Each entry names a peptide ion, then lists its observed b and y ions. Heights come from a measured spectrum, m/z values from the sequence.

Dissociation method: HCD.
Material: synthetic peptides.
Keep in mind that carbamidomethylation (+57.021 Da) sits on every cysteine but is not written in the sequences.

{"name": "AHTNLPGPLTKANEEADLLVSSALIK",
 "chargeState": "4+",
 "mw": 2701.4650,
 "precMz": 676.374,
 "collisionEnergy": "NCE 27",
 "ions": [[147.113, 70, "y1"], [209.103, 60, "b2"], [260.197, 50, "y2"], [310.151, 10, "b3"], [317.669, 20, "b6(2+)"], [346.180, 20, "b7(2+)"], [359.229, 50, "y7(2+)"], [373.281, 30, "y3"], [394.706, 30, "b8(2+)"], [415.771, 40, "y8(2+)"], [424.194, 40, "b4"], [444.318, 40, "y4"], [451.248, 20, "b9(2+)"], [472.313, 10, "y9(2+)"], [501.772, 20, "b10(2+)"], [525.271, 30, "b15(3+)"], [531.350, 140, "y5"], [537.278, 300, "b5"], [548.950, 20, "b16(3+)"], [565.819, 10, "b11(2+)"], [587.292, 60, "b17(3+)"], [601.338, 20, "b12(2+)"], [618.382, 719, "y6"], [624.987, 40, "b18(3+)"], [634.331, 20, "b6"], [658.359, 60, "b13(2+)"], [662.681, 30, "b19(3+)"], [691.352, 100, "b7"], [695.704, 20, "b20(3+)"], [717.451, 909, "y7"], [722.881, 60, "b14(2+)"], [724.715, 30, "b21(3+)"], [787.402, 100, "b15(2+)"], [788.405, 60, "b8"], [822.921, 50, "b16(2+)"], [830.535, 350, "y8"], [880.434, 999, "b17(2+)"], [901.489, 40, "b9"], [936.976, 519, "b18(2+)"], [943.619, 30, "y9"], [993.518, 160, "b19(2+)"], [1002.537, 20, "b10"], [1006.567, 10, "y19(2+)"], [1058.646, 40, "y10"]]}

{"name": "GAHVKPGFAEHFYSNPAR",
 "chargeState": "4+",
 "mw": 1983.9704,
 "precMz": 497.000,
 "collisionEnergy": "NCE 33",
 "ions": [[129.066, 50, "b2"], [172.108, 160, "y3(2+)"], [175.119, 230, "y1"], [229.130, 20, "y4(2+)"], [246.156, 70, "y2"], [266.125, 420, "b3"], [295.674, 20, "b6(2+)"], [324.185, 20, "b7(2+)"], [343.209, 539, "y3"], [354.177, 20, "y6(2+)"], [365.193, 210, "b4"], [377.861, 150, "b11(3+)"], [397.719, 20, "b8(2+)"], [426.884, 50, "b12(3+)"], [427.711, 20, "y7(2+)"], [433.238, 10, "b9(2+)"], [457.252, 230, "y4"], [481.239, 20, "b13(3+)"], [496.241, 80, "y8(2+)"], [497.759, 240, "b10(2+)"], [510.249, 50, "b14(3+)"], [540.935, 20, "y14(3+)"], [544.284, 999, "y5"], [548.264, 20, "b15(3+)"], [560.762, 10, "y9(2+)"], [566.288, 749, "b11(2+)"], [596.281, 50, "y10(2+)"], [619.645, 80, "y16(3+)"], [639.823, 160, "b12(2+)"], [669.815, 40, "y11(2+)"], [698.326, 80, "y12(2+)"], [707.347, 579, "y6"], [721.354, 20, "b13(2+)"], [746.852, 210, "y13(2+)"], [764.870, 20, "b14(2+)"], [810.900, 30, "y14(2+)"], [821.892, 20, "b15(2+)"], [854.416, 160, "y7"], [865.468, 20, "b9"], [991.474, 30, "y8"], [994.510, 110, "b10"]]}

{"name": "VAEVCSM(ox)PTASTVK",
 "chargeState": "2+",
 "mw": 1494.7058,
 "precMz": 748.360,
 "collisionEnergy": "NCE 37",
 "ions": [[147.113, 140, "y1"], [171.113, 999, "b2"], [246.181, 80, "y2"], [300.155, 769, "b3"], [347.229, 100, "y3"], [352.203, 10, "y7(2+)"], [399.224, 60, "b4"], [434.261, 210, "y4"], [505.298, 140, "y5"], [549.252, 20, "y10(2+)"], [606.346, 50, "y6"], [703.398, 879, "y7"], [850.434, 70, "y8"], [937.466, 180, "y9"], [1097.497, 170, "y10"], [1196.565, 40, "y11"]]}